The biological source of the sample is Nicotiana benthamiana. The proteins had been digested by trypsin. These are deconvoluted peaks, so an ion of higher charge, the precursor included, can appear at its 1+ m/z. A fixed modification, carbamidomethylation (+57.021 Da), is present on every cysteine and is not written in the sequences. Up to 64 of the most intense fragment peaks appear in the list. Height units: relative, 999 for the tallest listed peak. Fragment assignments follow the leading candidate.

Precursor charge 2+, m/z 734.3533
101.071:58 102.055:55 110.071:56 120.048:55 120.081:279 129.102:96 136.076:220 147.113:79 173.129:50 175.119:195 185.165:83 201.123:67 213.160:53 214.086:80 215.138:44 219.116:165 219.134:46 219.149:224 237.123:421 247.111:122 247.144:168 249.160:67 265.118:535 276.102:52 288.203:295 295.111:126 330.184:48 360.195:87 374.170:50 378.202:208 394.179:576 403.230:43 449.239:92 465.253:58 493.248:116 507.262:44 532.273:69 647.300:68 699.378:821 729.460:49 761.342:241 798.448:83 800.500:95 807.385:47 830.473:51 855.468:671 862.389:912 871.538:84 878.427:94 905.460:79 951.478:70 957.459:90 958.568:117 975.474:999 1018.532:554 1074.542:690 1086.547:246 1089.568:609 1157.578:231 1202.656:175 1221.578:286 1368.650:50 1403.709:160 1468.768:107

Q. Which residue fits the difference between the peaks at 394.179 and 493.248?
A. The gap comes to 99.069. The residue that fits is valine (V), residue mass 99.068.

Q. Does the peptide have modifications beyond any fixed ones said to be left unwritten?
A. Yes, the peptide bears oxidation on M3.

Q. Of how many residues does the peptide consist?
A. It has 12 residues.

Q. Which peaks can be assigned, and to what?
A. 175.119 [y1 +R] | 288.203 [y2 +L] | 403.230 [y3 +D] | 532.273 [y4 +E] | 647.300 [y5 +D] | 761.342 [y6 +N] | 862.389 [y7 +T] | 975.474 [y8 +L] | 1074.542 [y9 +V] | 1221.578 [y10 +M(+15.99)] | 1368.650 [y11 +F] | 247.144 [b2 +VF] | 394.179 [b3 +M(+15.99)] | 493.248 [b4 +V] | 957.459 [y8-H2O] | 1157.578 [y10-CH4SO] | 330.184 [b3-CH4SO] | 219.149 [a2] | 465.253 [a4] | 185.165 [VL-CO internal] | 213.160 [VL internal] | 215.138 [LT internal] | 219.116 [M(+15.99)V-CO internal] | 247.111 [M(+15.99)V internal] | 295.111 [FM(+15.99) internal] | 360.195 [M(+15.99)VL internal] | 507.262 [FM(+15.99)VL internal] | 102.055 [E immonium] | 120.081 [F immonium]

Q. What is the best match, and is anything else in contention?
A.
* VFM(+15.99)VLTNDEDLR: strong

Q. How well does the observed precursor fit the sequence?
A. We calculate m/z 734.3610, so the error is -10.5 ppm.

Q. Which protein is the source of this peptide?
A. Importin-4 (LOC104229122, A0A1U7WN55, Nicotiana sylvestris), residues 508 to 519 (not unique: other genes encoding it, 2).

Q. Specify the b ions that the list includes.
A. b2, b3 and b4.